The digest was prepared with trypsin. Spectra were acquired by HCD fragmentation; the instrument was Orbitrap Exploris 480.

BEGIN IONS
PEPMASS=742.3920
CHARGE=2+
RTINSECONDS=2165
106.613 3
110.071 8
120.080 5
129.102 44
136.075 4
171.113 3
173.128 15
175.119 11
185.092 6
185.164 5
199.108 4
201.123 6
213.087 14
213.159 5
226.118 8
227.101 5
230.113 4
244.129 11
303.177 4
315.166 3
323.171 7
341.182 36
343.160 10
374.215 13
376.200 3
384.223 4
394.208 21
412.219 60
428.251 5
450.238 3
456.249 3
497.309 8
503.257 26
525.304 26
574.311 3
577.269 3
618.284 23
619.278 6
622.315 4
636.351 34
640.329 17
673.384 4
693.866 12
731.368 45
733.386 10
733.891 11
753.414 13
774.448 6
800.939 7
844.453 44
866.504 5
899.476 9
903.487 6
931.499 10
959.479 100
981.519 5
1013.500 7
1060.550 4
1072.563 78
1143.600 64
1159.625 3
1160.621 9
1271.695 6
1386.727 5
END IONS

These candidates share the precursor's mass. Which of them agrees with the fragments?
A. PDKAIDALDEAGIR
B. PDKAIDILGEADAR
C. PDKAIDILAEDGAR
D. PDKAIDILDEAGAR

D, that is, PDKAIDILDEAGAR.

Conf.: confident
Peaks accounted for: {"y1": 175.119, "y3": 303.177, "y4": 374.215, "y5": 503.257, "y6": 618.284, "y7": 731.368, "y8": 844.453, "y9": 959.479, "y10": 1072.563, "y11": 1143.600, "y12": 1271.695, "y12 2+": 636.351, "y13": 1386.727, "y13 2+": 693.866, "b2": 213.087, "b3": 341.182, "b4": 412.219, "b5": 525.304, "b6": 640.329, "b7": 753.414, "b8": 866.504, "b9": 981.519, "b3-H2O": 323.171, "b4-H2O": 394.208, "b6-H2O": 622.315, "a2": 185.092, "a4": 384.223, "a5": 497.309, "prec-H2O 2+": 733.386, "int. DK": 244.129, "int. DKA": 315.166, "int. DKAI": 428.251, "prec-H2O 2+ M+1": 733.891}